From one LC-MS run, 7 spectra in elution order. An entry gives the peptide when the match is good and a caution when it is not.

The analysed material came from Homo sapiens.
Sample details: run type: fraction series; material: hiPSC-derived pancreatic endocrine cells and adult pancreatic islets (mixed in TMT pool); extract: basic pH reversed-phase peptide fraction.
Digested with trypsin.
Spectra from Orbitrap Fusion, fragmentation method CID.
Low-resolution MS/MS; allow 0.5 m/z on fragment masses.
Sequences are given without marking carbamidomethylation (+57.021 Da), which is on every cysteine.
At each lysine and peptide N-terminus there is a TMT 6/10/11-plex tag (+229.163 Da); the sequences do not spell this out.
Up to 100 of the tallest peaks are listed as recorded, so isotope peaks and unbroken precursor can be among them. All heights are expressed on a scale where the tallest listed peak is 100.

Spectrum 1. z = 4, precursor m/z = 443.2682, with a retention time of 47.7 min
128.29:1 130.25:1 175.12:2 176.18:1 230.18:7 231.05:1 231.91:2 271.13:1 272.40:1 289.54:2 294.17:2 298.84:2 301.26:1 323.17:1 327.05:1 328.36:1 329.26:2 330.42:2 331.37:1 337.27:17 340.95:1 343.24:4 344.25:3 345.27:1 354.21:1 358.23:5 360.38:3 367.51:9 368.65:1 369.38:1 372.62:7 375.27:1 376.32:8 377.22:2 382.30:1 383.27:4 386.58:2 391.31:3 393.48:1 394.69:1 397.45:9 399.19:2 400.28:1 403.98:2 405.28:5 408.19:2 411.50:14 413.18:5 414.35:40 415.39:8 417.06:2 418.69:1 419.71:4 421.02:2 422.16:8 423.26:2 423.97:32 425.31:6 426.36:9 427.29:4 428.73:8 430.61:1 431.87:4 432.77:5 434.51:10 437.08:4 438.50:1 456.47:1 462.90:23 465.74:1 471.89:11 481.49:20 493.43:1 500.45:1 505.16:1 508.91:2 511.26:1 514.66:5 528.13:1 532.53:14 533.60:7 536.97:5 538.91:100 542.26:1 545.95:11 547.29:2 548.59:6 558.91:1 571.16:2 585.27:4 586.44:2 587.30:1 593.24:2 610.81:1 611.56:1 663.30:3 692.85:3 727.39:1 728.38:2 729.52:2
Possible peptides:
  RYMEDLKK (likely, 80%)
  another sequence or form (unlikely, 20%)
Annotated peaks: 376.32 y1, 367.51 y2^2, 423.97 y3^2, 481.49 y4^2, 545.95 y5^2, 692.85 y7^2, 405.28 b4^2, 462.90 b5^2, 663.30 b3-NH3, 377.22 y1+i

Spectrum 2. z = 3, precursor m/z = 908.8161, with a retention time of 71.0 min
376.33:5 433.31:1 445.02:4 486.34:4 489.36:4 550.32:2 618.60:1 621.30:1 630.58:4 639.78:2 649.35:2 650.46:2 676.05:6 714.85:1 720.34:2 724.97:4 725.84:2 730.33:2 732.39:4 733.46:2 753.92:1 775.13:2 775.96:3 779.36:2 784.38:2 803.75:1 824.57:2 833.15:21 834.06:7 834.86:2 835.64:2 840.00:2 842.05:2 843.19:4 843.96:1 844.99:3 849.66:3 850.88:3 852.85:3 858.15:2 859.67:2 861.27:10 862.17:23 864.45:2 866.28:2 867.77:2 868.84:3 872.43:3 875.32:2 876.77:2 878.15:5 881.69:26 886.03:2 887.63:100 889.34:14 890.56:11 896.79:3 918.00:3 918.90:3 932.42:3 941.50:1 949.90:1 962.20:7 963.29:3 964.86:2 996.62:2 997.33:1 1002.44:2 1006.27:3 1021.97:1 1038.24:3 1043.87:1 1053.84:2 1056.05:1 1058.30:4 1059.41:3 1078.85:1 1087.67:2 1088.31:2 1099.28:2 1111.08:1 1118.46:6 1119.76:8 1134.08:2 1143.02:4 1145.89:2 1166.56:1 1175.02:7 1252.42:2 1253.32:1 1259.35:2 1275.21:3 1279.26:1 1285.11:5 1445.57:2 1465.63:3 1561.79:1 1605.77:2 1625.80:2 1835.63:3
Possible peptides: unassigned

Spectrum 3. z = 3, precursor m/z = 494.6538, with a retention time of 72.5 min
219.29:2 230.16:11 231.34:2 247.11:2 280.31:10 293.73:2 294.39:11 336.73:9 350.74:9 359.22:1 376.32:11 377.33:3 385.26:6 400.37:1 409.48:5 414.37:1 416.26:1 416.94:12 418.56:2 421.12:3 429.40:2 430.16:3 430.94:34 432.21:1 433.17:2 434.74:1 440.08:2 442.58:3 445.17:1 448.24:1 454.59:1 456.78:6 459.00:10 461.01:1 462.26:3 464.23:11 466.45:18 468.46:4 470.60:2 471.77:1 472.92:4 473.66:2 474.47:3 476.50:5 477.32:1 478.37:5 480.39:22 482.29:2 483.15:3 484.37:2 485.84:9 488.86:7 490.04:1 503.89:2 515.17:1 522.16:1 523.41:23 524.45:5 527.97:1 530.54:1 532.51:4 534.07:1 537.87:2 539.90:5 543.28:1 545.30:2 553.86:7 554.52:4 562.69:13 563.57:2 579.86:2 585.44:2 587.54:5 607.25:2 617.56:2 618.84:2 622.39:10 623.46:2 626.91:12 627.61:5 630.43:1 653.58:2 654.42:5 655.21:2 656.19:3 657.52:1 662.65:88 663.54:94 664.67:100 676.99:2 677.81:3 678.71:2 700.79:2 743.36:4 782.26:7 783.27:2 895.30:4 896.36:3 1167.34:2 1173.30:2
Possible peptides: no confident match

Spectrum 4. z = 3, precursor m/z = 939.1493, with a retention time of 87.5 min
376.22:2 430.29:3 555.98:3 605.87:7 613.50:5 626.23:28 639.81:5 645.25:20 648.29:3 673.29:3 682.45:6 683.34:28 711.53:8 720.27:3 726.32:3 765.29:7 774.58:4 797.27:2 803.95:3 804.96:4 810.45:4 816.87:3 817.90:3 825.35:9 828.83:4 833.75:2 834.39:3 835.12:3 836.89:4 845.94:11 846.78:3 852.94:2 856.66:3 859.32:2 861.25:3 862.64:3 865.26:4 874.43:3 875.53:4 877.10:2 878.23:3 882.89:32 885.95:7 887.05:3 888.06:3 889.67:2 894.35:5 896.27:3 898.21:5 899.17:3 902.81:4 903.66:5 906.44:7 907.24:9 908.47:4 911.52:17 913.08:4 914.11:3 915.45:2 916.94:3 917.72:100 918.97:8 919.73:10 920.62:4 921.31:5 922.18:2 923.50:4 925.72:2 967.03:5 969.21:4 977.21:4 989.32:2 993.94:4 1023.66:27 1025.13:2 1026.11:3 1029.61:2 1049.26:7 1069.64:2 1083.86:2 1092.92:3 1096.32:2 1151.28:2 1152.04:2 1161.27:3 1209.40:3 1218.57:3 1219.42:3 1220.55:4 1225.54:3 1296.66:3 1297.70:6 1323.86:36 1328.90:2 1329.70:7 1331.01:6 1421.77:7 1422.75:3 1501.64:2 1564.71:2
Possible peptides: unidentified

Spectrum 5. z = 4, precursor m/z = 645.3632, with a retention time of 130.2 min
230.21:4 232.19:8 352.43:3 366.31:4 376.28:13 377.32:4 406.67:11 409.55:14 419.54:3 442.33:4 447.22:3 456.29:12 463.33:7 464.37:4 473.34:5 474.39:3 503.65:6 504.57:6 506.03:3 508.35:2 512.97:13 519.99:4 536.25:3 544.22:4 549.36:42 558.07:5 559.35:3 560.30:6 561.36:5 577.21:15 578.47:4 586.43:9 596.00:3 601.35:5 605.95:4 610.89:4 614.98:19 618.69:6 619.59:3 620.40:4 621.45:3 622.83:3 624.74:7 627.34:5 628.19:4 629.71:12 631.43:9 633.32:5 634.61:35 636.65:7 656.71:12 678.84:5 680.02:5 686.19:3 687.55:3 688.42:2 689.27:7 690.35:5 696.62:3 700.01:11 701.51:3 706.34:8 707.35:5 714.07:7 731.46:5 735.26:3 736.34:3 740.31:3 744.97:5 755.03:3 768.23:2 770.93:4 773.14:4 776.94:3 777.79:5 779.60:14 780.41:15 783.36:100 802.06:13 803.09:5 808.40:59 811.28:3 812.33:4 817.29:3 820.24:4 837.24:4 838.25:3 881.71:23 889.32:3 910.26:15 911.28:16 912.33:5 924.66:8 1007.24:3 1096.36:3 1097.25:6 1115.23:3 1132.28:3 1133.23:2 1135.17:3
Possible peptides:
  SGKPPINDMFTDLKDGR (probable, 95%)
Mass error: +1.7 ppm | Order not shown by the fragments: S1-K3, P4-N7, F10-D12, L13-D15, G16-R17
Annotated peaks: 232.19 y2, 409.55 y5^2, 656.71 y9^2, 731.46 b3, 577.21 b7^2, 634.61 b8^2, 700.01 b9^2, 881.71 b12^2, 783.36 b15^3

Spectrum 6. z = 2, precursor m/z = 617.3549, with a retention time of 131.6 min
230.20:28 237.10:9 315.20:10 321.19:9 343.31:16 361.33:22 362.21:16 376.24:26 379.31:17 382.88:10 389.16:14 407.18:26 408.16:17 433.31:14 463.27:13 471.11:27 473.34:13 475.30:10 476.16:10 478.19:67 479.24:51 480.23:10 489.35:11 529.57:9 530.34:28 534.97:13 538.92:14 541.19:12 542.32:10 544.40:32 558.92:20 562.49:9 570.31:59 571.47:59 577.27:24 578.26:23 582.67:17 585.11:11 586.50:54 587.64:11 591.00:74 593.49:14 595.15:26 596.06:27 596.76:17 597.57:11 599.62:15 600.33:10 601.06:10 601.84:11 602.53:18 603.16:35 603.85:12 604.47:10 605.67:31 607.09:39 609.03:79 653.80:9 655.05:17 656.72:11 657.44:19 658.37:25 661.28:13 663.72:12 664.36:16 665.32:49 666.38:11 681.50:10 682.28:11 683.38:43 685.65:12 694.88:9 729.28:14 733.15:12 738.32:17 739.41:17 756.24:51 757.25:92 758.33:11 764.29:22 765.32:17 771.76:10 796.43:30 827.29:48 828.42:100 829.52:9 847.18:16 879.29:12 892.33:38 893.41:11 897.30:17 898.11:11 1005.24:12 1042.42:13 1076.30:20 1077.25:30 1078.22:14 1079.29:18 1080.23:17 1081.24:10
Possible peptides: unknown

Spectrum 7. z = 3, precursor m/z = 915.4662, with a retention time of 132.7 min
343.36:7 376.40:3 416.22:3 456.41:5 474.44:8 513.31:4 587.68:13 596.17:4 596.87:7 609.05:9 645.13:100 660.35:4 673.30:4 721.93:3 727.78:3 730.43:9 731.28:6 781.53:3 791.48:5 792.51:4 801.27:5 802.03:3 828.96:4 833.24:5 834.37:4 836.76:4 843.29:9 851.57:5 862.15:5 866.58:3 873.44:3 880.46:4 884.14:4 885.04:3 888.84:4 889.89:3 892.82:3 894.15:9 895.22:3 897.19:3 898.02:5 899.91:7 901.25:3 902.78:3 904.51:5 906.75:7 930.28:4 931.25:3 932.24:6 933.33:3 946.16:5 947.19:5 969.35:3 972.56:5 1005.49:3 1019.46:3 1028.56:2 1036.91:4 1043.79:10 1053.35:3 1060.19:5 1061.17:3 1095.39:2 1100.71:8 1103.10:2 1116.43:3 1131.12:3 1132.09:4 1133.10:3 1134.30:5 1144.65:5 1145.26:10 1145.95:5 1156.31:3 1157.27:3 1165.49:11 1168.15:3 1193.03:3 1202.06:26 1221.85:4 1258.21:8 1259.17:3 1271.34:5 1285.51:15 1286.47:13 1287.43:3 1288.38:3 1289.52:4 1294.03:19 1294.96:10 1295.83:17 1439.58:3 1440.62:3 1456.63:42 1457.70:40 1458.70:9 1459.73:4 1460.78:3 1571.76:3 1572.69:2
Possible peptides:
  VSSQAEDTSSSFDNLFIDRLQR (unlikely, 35%)
  another sequence or form (likely, 65%)
Annotated peaks: 474.44 y7^2, 587.68 y9^2, 843.29 b14^2, 1285.51 b21^2, 1043.79 y8-NH3, 1165.49 y20^2 or b19^2